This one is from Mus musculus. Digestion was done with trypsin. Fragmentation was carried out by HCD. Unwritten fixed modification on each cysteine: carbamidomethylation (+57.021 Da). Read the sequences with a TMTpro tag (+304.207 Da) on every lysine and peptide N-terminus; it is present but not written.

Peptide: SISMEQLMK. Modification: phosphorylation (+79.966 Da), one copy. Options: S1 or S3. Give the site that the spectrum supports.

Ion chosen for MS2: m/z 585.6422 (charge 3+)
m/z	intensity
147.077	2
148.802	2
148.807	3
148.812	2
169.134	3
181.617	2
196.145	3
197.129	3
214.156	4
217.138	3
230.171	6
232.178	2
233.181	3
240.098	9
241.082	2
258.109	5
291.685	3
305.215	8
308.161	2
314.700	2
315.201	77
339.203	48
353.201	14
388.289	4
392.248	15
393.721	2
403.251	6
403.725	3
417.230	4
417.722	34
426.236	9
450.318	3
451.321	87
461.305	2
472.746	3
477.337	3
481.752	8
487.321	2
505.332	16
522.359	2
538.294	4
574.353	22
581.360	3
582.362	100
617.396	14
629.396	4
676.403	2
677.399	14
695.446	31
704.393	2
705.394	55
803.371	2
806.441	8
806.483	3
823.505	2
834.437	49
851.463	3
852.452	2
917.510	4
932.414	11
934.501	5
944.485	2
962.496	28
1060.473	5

The signal assigned to b1 at 392.248 and b2 at 505.332 is compatible with S3 and not with S1. The site is S3, that is, SIS[+79.9663]MEQLMK.

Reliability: confident, 99%
Ion assignments: 451.321 (y1 +K), 582.362 (y2 +M), 291.685 (y2++), 695.446 (y3 +L), 823.505 (y4 +Q), 392.248 (b1 +S), 505.332 (b2 +I), 803.371 (b4 +S[+79.9663]M), 932.414 (b5 +E), 1060.473 (b6 +Q), 806.483 (y4-NH3), 487.321 (b2-H2O), 574.353 (b3-H3PO4), 705.394 (b4-H3PO4), 834.437 (b5-H3PO4), 962.496 (b6-H3PO4), 477.337 (a2), 240.098 (internal EQ-H2O), 258.109 (internal EQ), 305.215 (tag ion)